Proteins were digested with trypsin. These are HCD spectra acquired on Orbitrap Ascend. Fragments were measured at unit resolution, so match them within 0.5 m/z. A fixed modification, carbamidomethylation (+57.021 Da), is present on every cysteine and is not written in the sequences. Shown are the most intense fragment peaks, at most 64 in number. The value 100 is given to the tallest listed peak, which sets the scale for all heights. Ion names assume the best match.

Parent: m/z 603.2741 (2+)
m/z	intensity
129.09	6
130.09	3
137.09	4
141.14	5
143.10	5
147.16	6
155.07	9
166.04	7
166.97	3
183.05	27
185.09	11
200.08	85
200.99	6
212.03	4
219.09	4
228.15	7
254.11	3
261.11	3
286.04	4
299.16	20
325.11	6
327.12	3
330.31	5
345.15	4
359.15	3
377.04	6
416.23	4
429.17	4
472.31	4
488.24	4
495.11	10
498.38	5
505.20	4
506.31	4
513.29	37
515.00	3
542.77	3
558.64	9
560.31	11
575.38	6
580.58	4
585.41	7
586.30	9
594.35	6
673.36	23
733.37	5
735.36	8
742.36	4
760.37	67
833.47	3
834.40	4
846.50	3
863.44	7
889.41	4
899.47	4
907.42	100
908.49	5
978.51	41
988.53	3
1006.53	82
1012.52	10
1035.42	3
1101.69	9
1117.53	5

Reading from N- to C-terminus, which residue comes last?
Residue: arginine (R).

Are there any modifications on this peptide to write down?
Yes, it bears a heavy SILAC label on R10.

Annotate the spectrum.
183.05	b(2)-NH3
185.09	y(1)
200.08	b(2)
299.16	b(3)
327.12	y(2)-H2O
345.15	y(2)
416.23	y(3)
429.17	b(4)-NH3
513.29	y(4)
594.35	p-H2O^2
673.36	y(5)
742.36	y(6)-H2O
760.37	y(6)
833.47	a(8)
889.41	y(7)-H2O
907.42	y(7)
908.49	y(7) iso1
988.53	y(8)-H2O
1006.53	y(8)
1117.53	y(9)-NH3

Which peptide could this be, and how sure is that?
AQVFSCPACR(+10.01) (prob. 0.99)

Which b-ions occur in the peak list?
b2 and b3.

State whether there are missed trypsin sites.
No, none.